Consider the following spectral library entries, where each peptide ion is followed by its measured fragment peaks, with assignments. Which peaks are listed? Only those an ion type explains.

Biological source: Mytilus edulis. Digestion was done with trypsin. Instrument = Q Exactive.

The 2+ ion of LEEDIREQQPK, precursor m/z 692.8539
101.071, 73 = Imm-Q
102.055, 259 = Imm-E
129.102, 960 = y1-H2O
130.085, 220 = y1-NH3
147.112, 425 = y1
215.138, 458 = a2
226.154, 215 = y2-H2O
243.133, 461 = b2
244.164, 1000 = y2
245.076, 44 = internal ED
355.195, 181 = y3-NH3
374.116, 46 = internal EED
449.756, 283 = y7++
487.206, 56 = b4
571.284, 50 = b9++
571.788, 237 = y9++
629.323, 49 = y5
636.309, 162 = y10++
684.337, 82 = prec-NH3++
756.383, 55 = b6
768.396, 46 = y6-NH3
885.428, 85 = b7
898.496, 211 = y7
985.492, 78 = a8
996.495, 62 = y8-NH3
1013.495, 388 = b8
1113.549, 342 = a9
1125.533, 66 = y9-NH3
1141.543, 820 = b9
Confidence: high

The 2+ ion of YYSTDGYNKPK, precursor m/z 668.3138
129.102, 101 = y1-H2O
130.086, 15 = y1-NH3
136.075, 1000 = Imm-Y
147.112, 28 = y1
171.076, 21 = internal ST-H2O
189.086, 21 = internal ST
223.107, 19 = internal YS-CO
226.154, 29 = y2-H2O
243.144, 83 = internal NK
244.165, 101 = y2
251.102, 29 = internal YS
299.138, 573 = a2
327.132, 103 = b2
335.134, 17 = internal GYN
336.118, 18 = internal DGY
361.134, 15 = internal STDG
372.260, 46 = y3
396.155, 17 = b3-H2O
414.164, 21 = b3
461.733, 18 = y8++
469.274, 14 = y4-NH3
486.301, 35 = y4
505.251, 23 = y9++
586.779, 32 = y10++
649.363, 21 = y5
706.385, 127 = y6
821.412, 95 = y7
905.427, 14 = y8-NH3
922.457, 85 = y8
991.481, 22 = y9-H2O
992.468, 48 = y9-NH3
1009.492, 298 = y9
1172.556, 55 = y10
Confidence: high

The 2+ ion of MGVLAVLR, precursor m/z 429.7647
72.081, 1000 = Imm-V
86.097, 687 = Imm-L/I
104.053, 532 = Imm-M
112.087, 27 = Imm-R-NH3
129.102, 288 = internal GV-CO
157.096, 26 = internal GV
157.133, 24 = internal LA-CO
158.092, 28 = y1-NH3
161.074, 78 = a2
175.119, 238 = y1
185.128, 56 = internal LA
185.164, 102 = internal VL-CO
189.069, 495 = b2
213.158, 55 = internal VL
260.142, 44 = a3
271.176, 142 = y2-NH3
284.195, 62 = internal VLA
288.137, 189 = b3
288.202, 59 = y2
341.217, 48 = internal GVLA
370.244, 25 = y3-NH3
387.272, 104 = y3
441.282, 24 = y4-NH3
458.307, 469 = y4
554.367, 19 = y5-NH3
571.392, 652 = y5
670.458, 117 = y6
727.480, 455 = y7
Confidence: high

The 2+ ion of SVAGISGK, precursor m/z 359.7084
60.045, 40 = a1
72.081, 231 = Imm-V
84.081, 101 = Imm-K-NH3
86.097, 316 = Imm-L/I
101.071, 16 = internal AG-CO
129.066, 10 = internal AG
129.102, 130 = y1-H2O
130.086, 62 = y1-NH3
143.117, 22 = internal VA-CO
147.113, 116 = y1
159.113, 1000 = a2
171.112, 13 = internal VA
183.112, 39 = internal IS-H2O
186.123, 28 = y2-H2O
187.107, 166 = b2
201.123, 17 = internal IS
204.134, 115 = y2
240.134, 21 = b3-H2O
242.150, 32 = internal AGI
258.144, 44 = b3
273.155, 21 = y3-H2O
291.166, 271 = y3
329.181, 25 = internal AGIS
404.252, 27 = y4
461.271, 89 = y5
514.299, 20 = y6-H2O
532.308, 376 = y6
Confidence: high

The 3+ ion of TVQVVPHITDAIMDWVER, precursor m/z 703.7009
159.091, 136 = Imm-W
173.128, 1000 = a2
175.118, 388 = y1
183.113, 156 = b2-H2O
200.139, 367 = internal VQ-CO
201.123, 407 = b2
228.133, 371 = internal VQ
235.118, 500 = internal PH
304.161, 169 = y2
329.181, 147 = b3
348.201, 97 = internal PHI
564.274, 101 = internal PHITD
589.307, 733 = y4
743.363, 352 = y12++
791.888, 213 = y13++
835.383, 116 = y6
946.472, 128 = y16-NH3++
948.465, 110 = y7
1019.504, 428 = y8
1134.529, 142 = y9
1235.567, 771 = y10
1348.636, 633 = y11
1582.783, 185 = y13
Confidence: high

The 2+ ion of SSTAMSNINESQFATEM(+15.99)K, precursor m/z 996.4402
202.082, 123 = internal SN
258.107, 555 = b3-H2O
276.118, 212 = b3
294.147, 246 = y2
329.143, 811 = b4-H2O
460.240, 211 = y4-CH4SO
524.239, 226 = y4
595.276, 208 = y5
742.336, 316 = y6
893.439, 307 = y8-CH4SO
957.435, 192 = y8
1136.521, 215 = y10-CH4SO
1200.516, 1000 = y10
1450.675, 498 = y13-CH4SO
1514.674, 320 = y13
1515.677, 502 = y13 13C
1645.718, 296 = y14
Confidence: high